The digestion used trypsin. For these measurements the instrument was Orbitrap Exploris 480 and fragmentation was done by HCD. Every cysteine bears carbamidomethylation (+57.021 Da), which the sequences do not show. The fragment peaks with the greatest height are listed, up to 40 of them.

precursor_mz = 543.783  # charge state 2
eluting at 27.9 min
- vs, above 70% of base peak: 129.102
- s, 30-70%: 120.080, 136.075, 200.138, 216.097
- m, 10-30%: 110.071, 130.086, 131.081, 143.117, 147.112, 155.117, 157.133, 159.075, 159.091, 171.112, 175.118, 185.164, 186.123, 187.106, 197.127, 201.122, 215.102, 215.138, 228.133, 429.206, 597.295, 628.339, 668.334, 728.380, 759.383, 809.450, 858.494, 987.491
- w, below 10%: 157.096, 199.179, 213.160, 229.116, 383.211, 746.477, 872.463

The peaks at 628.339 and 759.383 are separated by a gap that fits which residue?
With a residue mass of 131.040, methionine (M) matches the gap of 131.044.

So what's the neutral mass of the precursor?
Mass (neutral) 1085.551 Da, computed as (m/z − 1.00728) × 2.

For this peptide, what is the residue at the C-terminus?
Lysine, i.e. K.

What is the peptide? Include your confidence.
#1 VDLMSLSGHK | very strong

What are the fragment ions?
y_1+	147.112
y_6+	628.339
y_7+	759.383
y_8+	872.463
y_9+	987.491
b_2+	215.102
y_1-H2O+	129.102
y_1-NH3+	130.086
a_2+	187.106
imm(H)	110.071

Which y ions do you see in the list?
y1, y6, y7, y8 and y9.

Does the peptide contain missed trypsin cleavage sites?
Zero missed sites.